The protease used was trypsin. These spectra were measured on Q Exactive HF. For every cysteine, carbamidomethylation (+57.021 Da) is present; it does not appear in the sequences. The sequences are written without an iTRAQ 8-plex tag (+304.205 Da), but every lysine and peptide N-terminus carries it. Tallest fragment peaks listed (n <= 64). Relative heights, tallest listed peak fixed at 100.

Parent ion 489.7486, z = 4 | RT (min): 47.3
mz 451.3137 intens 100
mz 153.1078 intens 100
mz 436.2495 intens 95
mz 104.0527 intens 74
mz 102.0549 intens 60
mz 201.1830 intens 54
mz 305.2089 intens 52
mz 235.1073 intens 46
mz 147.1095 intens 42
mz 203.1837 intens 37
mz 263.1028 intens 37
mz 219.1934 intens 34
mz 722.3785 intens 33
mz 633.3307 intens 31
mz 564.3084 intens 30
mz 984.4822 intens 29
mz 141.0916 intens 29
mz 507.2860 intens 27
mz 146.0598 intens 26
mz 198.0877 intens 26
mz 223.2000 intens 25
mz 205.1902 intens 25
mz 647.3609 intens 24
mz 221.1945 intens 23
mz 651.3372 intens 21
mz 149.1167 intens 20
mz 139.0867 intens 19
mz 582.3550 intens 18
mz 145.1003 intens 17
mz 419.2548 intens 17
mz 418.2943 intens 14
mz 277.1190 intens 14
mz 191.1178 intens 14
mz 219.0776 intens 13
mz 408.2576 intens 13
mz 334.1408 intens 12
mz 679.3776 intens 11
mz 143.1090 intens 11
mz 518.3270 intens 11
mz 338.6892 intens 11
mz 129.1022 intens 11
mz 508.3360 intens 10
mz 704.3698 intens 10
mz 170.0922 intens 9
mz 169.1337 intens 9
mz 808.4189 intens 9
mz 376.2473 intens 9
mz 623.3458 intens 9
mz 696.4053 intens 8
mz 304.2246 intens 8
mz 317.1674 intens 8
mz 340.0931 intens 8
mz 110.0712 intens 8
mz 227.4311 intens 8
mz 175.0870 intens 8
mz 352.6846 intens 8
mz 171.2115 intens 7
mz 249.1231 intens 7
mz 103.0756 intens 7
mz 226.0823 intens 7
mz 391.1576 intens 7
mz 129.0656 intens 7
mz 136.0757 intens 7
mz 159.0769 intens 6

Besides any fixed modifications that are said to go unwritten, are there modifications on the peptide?
No, none to report.

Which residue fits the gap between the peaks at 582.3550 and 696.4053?
The spacing comes out at 114.0503. That corresponds to asparagine (N), residue mass 114.0429.

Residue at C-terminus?
K, lysine.

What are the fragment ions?
| m/z | ion |
|---|---|
| 451.31 | y_1 |
| 582.36 | y_2 |
| 696.41 | y_3 |
| 436.25 | b_1 |
| 507.29 | b_2 |
| 564.31 | b_3 |
| 651.34 | b_4 |
| 722.38 | b_5 |
| 984.48 | b_7 |
| 679.38 | y_3-NH3 |
| 808.42 | y_4-NH3 |
| 633.33 | b_4-H2O |
| 704.37 | b_5-H2O |
| 408.26 | a_1 |
| 623.35 | a_4 |
| 391.16 | FEN internal |
| 102.05 | immonium E |
| 104.05 | immonium M |
| 305.21 | cleaved tag |

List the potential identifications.
  MAGSAFDFENMK [99%]

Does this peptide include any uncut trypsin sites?
Zero.

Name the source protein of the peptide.
Rab GDP dissociation inhibitor (GDI1, A0A452E7R8), residues 383 to 394 (not unique: other genes encoding it, 1).